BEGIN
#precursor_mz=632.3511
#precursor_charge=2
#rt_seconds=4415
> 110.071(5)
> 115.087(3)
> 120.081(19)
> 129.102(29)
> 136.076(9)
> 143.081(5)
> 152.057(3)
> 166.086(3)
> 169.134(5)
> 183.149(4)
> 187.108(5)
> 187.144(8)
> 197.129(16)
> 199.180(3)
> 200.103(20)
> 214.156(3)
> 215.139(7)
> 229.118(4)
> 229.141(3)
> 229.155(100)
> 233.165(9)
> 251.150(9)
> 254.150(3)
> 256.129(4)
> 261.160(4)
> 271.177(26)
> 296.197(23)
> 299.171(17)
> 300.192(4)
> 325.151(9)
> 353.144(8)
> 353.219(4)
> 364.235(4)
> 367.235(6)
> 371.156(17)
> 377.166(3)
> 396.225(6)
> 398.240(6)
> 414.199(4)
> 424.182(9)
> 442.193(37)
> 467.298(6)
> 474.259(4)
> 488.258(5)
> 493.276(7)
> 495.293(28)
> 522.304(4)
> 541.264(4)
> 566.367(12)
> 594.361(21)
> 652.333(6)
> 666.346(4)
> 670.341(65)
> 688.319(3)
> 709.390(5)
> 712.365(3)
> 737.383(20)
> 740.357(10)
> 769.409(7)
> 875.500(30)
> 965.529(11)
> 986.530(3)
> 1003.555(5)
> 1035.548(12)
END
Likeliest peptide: AAGVPVVPGTDAPI
Chance of being right: 99%
Elemental formula: C57H94N14O18
Calculated monoisotopic mass: 1262.6871 Da
Intensity explained: 62%
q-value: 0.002
From protein: Pyruvate carboxylase, mitochondrial (PC, P11498)
Protein positions: 161-174
Observed mass: 1262.688 Da
Order not shown by the fragments: P8-D11, P13-I14
Ion assignments: 115.087 (a2), 143.081 (b2), 169.134 (VP-28 internal), 197.129 (VP internal), 200.103 (b3), 229.155 (y2), 254.150 (GVP internal), 256.129 (PGT internal), 271.177 (a4), 296.197 (VPV internal), 299.171 (b4), 300.192 (y3), 353.219 (GVPV internal), 371.156 (PGTD internal), 396.225 (b5), 442.193 (PGTDA internal), 467.298 (a6), 495.293 (b6), 566.367 (a7), 594.361 (b7), 652.333 (y7-18), 670.341 (y7), 769.409 (y8), 965.529 (y10), 1035.548 (b12)

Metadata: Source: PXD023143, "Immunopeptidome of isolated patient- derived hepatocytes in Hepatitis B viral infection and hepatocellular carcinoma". Taxonomy: Homo sapiens. Sample conditions: extract: HLA-I bound peptides (immunoprecipitation). No protease was added before measurement. Fragmentation: HCD; instrument: Orbitrap Fusion Lumos.